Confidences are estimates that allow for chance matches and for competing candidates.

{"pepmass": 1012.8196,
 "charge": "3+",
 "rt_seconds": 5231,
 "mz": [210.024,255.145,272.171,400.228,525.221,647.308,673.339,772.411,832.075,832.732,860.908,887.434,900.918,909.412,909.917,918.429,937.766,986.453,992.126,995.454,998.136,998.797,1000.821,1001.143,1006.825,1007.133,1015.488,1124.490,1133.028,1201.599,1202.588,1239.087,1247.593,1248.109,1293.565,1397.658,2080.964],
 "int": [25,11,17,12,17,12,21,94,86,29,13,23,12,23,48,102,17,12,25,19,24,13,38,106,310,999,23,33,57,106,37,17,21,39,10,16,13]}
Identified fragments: 272.171 = y2; 400.228 = y3; 673.339 = y5; 772.411 = y6; 887.434 = y7; 1015.488 = y8; 1201.599 = y10; 2080.964 = y19; 1247.593 = y22^2; 860.908 = b16^2; 918.429 = b17^2; 1133.028 = b21^2; 1239.087 = b23^2; 255.145 = y2-NH3; 1397.658 = y25-NH3^2; 525.221 = b5-H2O; 909.412 = b17-H2O^2; 909.917 = b17-NH3^2; 1124.490 = b21-NH3^2; 1006.825 = p-H2O^3; 1007.133 = p-NH3^3
Likeliest peptide: QPTTDTRRPGVYSSSSDSVQDVLC[Carbamidomethyl]QPR
Match confidence: probable
Alternatives: none in contention
Modified residues: carbamidomethylation on C24 | Monoisotopic mass: 3035.4367 Da | Taxon: Trypanosoma cruzi | Residues the ladder does not order: Q1-D5, T6-R8, P9-S16, S18-V19, P26-R27

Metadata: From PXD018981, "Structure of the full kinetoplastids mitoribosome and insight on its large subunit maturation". Species listed for the study: Leishmania tarentolae and Trypanosoma cruzi cruzi. Digestion enzyme: trypsin. Data were collected on Q Exactive.